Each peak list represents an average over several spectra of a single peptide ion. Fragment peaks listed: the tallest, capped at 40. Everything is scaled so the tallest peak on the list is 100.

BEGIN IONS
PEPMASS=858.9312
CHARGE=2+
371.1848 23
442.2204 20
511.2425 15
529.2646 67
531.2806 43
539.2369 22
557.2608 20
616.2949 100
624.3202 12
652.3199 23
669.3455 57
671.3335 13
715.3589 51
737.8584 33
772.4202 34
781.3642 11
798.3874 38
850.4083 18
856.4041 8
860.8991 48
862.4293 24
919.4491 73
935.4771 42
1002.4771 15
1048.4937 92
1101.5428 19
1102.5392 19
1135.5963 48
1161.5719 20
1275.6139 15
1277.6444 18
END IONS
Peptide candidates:
1) IEQANIEGFVSPQER	0.99
Calculated monoisotopic mass: 1715.8479 Da
Bonds covered: 10 of 14
Fragment assignments:
y4	529.2646
y5	616.2949
y6	715.3589
y7	862.4293
y8	919.4491
y9	1048.4937
y10	1161.5719
y11	1275.6139
y13^2	737.8584
b3	371.1848
b4	442.2204
b6	669.3455
b7	798.3874
b9	1002.4771
b10	1101.5428
b5-NH3	539.2369
b6-NH3	652.3199
b7-NH3	781.3642
precursor-NH3^2	850.4083
b10 isotope	1102.5392

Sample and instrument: Sample organism: Zea mays. Fragmentation | CID.